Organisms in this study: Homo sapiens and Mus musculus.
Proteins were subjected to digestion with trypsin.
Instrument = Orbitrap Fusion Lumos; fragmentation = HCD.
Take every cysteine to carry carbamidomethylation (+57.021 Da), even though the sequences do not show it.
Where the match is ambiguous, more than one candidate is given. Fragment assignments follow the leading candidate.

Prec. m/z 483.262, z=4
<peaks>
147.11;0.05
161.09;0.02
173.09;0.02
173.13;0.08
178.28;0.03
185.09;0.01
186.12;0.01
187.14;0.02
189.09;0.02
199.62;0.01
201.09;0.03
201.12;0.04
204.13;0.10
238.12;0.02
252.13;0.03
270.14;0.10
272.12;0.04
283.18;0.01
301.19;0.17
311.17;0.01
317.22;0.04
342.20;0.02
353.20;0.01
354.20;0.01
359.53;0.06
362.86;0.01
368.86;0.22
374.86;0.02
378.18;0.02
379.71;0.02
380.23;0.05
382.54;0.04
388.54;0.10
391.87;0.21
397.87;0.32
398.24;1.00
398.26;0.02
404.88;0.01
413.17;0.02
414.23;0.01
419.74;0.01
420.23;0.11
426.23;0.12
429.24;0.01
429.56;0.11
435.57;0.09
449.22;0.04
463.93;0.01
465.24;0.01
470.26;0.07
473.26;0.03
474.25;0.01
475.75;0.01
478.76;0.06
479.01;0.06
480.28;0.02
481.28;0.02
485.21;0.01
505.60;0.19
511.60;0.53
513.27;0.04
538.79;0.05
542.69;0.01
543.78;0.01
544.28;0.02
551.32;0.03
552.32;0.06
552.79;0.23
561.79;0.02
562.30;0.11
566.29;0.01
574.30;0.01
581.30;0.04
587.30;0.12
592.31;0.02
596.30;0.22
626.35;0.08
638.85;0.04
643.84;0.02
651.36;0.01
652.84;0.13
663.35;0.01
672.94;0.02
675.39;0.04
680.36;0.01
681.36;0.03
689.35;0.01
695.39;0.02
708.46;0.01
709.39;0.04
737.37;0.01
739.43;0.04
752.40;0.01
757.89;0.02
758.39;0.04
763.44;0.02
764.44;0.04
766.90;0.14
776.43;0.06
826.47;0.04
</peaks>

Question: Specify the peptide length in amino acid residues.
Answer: Number of residues: 18.

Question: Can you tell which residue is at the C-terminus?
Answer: Lysine, symbol K.

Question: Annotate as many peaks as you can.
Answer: 147.11 -> y1, 173.13 -> int(SL-CO), 186.12 -> y2-H2O, 199.62 -> y4 2+, 201.12 -> int(SL), 204.13 -> y2, 252.13 -> int(PPG), 283.18 -> y3-H2O, 301.19 -> y3, 368.86 -> b10 3+, 380.23 -> y4-H2O, 397.87 -> b11 3+, 398.24 -> y4, 419.74 -> b8 2+, 429.24 -> int(SLLD), 435.57 -> b12 3+, 473.26 -> b13 3+, 475.75 -> b9-NH3 2+, 478.76 -> precursor-H2O 4+, 479.01 -> precursor-NH3 4+, 511.60 -> b14 3+, 513.27 -> y5, 543.78 -> b10-H2O 2+, 544.28 -> b10-NH3 2+, 552.79 -> b10 2+, 581.30 -> y11-H2O 2+, 587.30 -> b11-H2O 2+, 596.30 -> b11 2+, 626.35 -> y6, 643.84 -> b12-H2O 2+, 652.84 -> b12 2+, 709.39 -> b13 2+, 739.43 -> y7, 757.89 -> b14-H2O 2+, 758.39 -> b14-NH3 2+, 766.90 -> b14 2+, 826.47 -> y8

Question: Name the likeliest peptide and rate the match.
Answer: RPNARVGSEHSLLDPPGK
Estimated probability: 99%
Alternative assignments: none in contention